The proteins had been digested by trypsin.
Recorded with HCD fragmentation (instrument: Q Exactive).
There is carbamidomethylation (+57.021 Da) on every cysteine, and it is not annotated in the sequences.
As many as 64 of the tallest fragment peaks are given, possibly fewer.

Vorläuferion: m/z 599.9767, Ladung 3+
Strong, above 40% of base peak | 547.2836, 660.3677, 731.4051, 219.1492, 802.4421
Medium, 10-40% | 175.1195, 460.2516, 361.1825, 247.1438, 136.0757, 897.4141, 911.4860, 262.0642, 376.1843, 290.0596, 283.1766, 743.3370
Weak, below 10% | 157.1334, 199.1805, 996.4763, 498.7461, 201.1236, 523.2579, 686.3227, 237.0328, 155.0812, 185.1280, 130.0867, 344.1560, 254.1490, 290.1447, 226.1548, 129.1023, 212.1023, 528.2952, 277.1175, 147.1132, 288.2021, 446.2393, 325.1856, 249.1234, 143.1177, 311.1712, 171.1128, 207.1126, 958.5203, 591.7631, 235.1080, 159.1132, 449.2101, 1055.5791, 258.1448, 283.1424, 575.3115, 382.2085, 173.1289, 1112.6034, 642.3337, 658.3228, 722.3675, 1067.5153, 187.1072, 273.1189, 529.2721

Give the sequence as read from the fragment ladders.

Since the precursor at m/z 599.9767 has charge 3+, its neutral mass is 1796.908 Da.

In the y series, reading runs from the C-terminus and begins at water plus a proton (19.018):
y1 175.1195: +156.1017 = R
y2 290.1447: +115.0252 = D
y3 361.1825: +71.0378 = A
y4 460.2516: +99.0691 = V
y5 547.2836: +87.0320 = S
y6 660.3677: +113.0841 = L/I
y7 731.4051: +71.0374 = A
y8 802.4421: +71.0370 = A
y10 958.5203: +156.0782 = a gap, perhaps G + V
y11 1055.5791: +97.0588 = P
y12 1112.6034: +57.0243 = G
Delta (MH+ - last y): 685.31 = an unread stretch

Stepping through the b ions from the N-terminus, beginning from a proton (1.007):
b2 247.1438: +246.1365 = a gap, perhaps F + V
b3 376.1843: +129.0405 = E
b4 523.2579: +147.0736 = F
b5 686.3227: +163.0648 = Y
b6 743.3370: +57.0143 = G
b8 897.4141: +154.0771 = a gap, perhaps G + P
b9 996.4763: +99.0622 = V
b10 1067.5153: +71.0390 = A

From b 897.4141, y 958.5203 and the neutral mass: 57.01 = G

So far the sequence reads [246.1365 Da]EFYGPGVAALSVADR, with masses in place of the unread parts. L = Leu or Ile.

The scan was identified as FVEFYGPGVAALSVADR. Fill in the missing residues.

The gap of 246.1365 is FV, calculated 246.137.
Peptide mass: 1796.910 Da (calculated).

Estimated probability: 0.99
Marked peaks: {"y5": 547.2836, "y6": 660.3677, "y7": 731.4051, "a2": 219.1492, "y8": 802.4421, "y1": 175.1195, "y4": 460.2516, "y3": 361.1825, "b2": 247.1438, "imm Y": 136.0757, "b8": 897.4141, "b3": 376.1843, "b6": 743.3370, "internal-AL-CO": 157.1334, "b9": 996.4763, "internal-LS": 201.1236, "b4": 523.2579, "b5": 686.3227, "internal-GP": 155.0812, "internal-AL": 185.1280, "y3-NH3": 344.1560, "internal-PGV": 254.1490, "y2": 290.1447, "internal-GPG": 212.1023, "y11 2+": 528.2952, "internal-EF": 277.1175, "internal-PGVA": 325.1856, "internal-EF-CO": 249.1234, "internal-VA-CO": 143.1177, "internal-GPGV": 311.1712, "internal-VA": 171.1128, "y10": 958.5203, "internal-SV-CO": 159.1132, "y11": 1055.5791, "internal-SVA": 258.1448, "internal-LS-CO": 173.1289, "y12": 1112.6034, "a5": 658.3228, "b10": 1067.5153, "internal-SV": 187.1072, "y2-NH3": 273.1189, "y5-H2O": 529.2721}